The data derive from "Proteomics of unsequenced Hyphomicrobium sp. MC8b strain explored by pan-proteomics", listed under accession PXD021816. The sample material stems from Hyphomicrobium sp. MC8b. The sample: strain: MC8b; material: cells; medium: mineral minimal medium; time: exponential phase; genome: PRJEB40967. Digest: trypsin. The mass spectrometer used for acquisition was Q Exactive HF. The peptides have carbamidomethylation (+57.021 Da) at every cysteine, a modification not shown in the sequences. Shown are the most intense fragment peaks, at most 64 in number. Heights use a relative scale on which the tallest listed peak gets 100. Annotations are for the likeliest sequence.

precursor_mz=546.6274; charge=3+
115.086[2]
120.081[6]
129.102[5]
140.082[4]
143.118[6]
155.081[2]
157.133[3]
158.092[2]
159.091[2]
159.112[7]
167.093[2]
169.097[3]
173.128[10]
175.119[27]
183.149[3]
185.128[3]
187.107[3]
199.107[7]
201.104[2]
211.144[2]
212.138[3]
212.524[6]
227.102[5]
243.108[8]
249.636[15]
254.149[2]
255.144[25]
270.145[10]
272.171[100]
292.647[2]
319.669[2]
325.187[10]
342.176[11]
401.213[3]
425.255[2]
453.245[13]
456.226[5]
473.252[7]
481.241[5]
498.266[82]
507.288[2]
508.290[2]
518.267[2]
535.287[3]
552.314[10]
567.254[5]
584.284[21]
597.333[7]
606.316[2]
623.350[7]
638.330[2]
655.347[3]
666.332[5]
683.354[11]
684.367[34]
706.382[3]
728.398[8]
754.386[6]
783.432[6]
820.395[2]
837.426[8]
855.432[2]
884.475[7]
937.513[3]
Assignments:
175.119 → y1 +R
272.171 → y2 +P
401.213 → y3 +E
498.266 → y4 +P
249.636 → y4++
597.333 → y5 +V
684.367 → y6 +S
783.432 → y7 +V
884.475 → y8 +T
456.226 → b4
584.284 → b5 +Q
683.354 → b6 +V
754.386 → b7 +A
855.432 → b8 +T
158.092 → y1-NH3
255.144 → y2-NH3
481.241 → y4-NH3
937.513 → y9-H2O
567.254 → b5-NH3
666.332 → b6-NH3
837.426 → b8-H2O
201.104 → a2
159.112 → int. VS-CO
169.097 → int. VS-H2O
183.149 → int. PL-CO
187.107 → int. VS
199.107 → int. PE-CO
211.144 → int. PL
227.102 → int. PE
243.108 → int. NQ
325.187 → int. PLN
342.176 → int. NQV
453.245 → int. PLNQ
552.314 → int. PLNQV
623.350 → int. PLNQVA
Top candidate: MPLNQVATVSVPEPR
Confidence in the match: almost certain, 99%
Modifications: none
Precursor error: -0.2 ppm
Intensity explained: 82%
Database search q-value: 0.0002
Measured neutral mass: 1636.860 Da